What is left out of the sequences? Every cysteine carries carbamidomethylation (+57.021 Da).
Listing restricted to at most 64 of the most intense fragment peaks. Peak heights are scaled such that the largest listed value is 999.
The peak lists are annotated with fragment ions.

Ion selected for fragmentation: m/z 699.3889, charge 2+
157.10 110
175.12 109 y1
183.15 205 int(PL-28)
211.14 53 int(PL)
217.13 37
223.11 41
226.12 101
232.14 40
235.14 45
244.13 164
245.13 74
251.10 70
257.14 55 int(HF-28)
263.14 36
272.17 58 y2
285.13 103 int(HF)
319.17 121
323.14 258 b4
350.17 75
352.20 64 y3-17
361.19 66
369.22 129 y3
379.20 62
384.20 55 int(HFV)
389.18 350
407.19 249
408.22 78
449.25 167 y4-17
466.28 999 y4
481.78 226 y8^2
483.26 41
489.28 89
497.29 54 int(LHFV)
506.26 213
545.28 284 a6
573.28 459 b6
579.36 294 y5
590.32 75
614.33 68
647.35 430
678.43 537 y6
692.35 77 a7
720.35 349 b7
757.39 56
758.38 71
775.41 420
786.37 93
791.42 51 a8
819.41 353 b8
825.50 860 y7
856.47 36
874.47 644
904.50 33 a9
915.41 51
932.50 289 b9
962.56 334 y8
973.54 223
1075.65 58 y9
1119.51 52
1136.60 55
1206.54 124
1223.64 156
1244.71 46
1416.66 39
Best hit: AN(-17.03)GPLHFVIPPPR
P(correct): 0.70
Lower-ranked matches: none of these, probability 0.30

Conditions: In terms of species, the sample is from Arabidopsis thaliana. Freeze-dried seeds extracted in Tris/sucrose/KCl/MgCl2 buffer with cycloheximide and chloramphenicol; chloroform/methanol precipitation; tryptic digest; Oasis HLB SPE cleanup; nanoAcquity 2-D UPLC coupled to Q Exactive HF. The sample: strain: Columbia-0; material: germinating seeds; genotype: wild type; extract: total protein, chloroform/methanol precipitation, tryptic digest. Enzymatic digestion was performed using trypsin. Tandem mass spectra were obtained on Q Exactive HF by means of HCD fragmentation.